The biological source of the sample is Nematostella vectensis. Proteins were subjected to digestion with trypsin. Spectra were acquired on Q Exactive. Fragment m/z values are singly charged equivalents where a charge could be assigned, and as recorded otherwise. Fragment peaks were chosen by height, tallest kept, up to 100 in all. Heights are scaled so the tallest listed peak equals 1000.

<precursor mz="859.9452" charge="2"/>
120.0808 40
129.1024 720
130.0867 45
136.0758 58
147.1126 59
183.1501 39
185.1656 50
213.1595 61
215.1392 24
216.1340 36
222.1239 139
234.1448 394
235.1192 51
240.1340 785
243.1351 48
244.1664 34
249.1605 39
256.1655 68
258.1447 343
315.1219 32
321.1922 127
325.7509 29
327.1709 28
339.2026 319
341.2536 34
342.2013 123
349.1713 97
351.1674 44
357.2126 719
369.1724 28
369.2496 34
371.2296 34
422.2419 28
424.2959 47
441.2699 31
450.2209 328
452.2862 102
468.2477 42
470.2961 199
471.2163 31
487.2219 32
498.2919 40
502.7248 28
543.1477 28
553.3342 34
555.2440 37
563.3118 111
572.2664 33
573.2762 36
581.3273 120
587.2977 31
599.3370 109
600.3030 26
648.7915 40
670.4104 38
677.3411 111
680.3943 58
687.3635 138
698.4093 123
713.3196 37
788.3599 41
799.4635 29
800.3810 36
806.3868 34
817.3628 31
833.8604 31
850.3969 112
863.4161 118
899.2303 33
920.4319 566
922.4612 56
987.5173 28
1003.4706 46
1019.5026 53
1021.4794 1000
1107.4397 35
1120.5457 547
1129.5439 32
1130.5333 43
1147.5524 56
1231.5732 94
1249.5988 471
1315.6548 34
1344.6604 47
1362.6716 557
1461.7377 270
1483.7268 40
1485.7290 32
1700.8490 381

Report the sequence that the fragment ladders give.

Neutral precursor mass: 1717.876 Da, from m/z 859.9452 at charge 2+.

y series, C-terminal residue first, counted from water plus a proton (19.018):
y1 147.1126: +128.0948 = K
y2 234.1448: +87.0322 = S
y3 349.1713: +115.0265 = D
y4 450.2209: +101.0496 = T
y6 677.3411: +227.1202 = a gap that may be A + R, or L/I + N, or Q + V (this step gives no order)
y7 806.3868: +129.0457 = E
y8 863.4161: +57.0293 = G
y9 920.4319: +57.0158 = G
y10 1021.4794: +101.0475 = T
y11 1120.5457: +99.0663 = V
y12 1249.5988: +129.0531 = E
y13 1362.6716: +113.0728 = L/I
y14 1461.7377: +99.0661 = V
Beyond the last y ion, up to the whole peptide (MH+): 257.15 = a gap that may be E + K, or R + T (this step gives no order)

b series from the N-terminal end, starting value H+ (1.007):
b2 258.1447: +257.1374 = a gap that may be E + K, or R + T (this step gives no order)
b3 357.2126: +99.0679 = V
b4 470.2961: +113.0835 = L/I
b5 599.3370: +129.0409 = E
b6 698.4093: +99.0723 = V
b7 799.4635: +101.0542 = T

Result: {257.1374}VLEVTGGE{227.1202}TDSK, incomplete where a mass is shown. L stands for leucine or isoleucine, which have the same mass.

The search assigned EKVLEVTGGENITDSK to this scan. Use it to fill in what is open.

EK accounts for the 257.1374 gap (calc. 257.138).
NI accounts for the 227.1202 gap (calc. 227.127).
Its calculated mass is 1717.873 Da, and the precursor gives 1717.876.

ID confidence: secure
Fragment assignments: 1021.4794: y10, 240.1340: b2-H2O, 129.1024: y1-H2O, 357.2126: b3, 920.4319: y9, 1362.6716: y13, 1120.5457: y11, 1249.5988: y12, 234.1448: y2, 258.1447: b2, 450.2209: y4, 339.2026: b3-H2O, 1461.7377: y14, 470.2961: b4, 342.2013: int(VLE), 698.4093: b6, 581.3273: b5-H2O, 863.4161: y8, 677.3411: y6, 599.3370: b5, 452.2862: b4-H2O, 349.1713: y3, 1231.5732: y12-H2O, 213.1595: int(VL), 147.1126: y1, 680.3943: b6-H2O, 185.1656: int(VL-CO), 243.1351: int(LE), 1344.6604: y13-H2O, 1003.4706: y10-H2O, 130.0867: y1-NH3, 670.4104: a6, 216.1340: y2-H2O, 341.2536: int(KVL), 806.3868: y7, 1485.7290: b14, 441.2699: int(VLEV), 799.4635: b7, 502.7248: y10-NH3++, 215.1392: int(IT)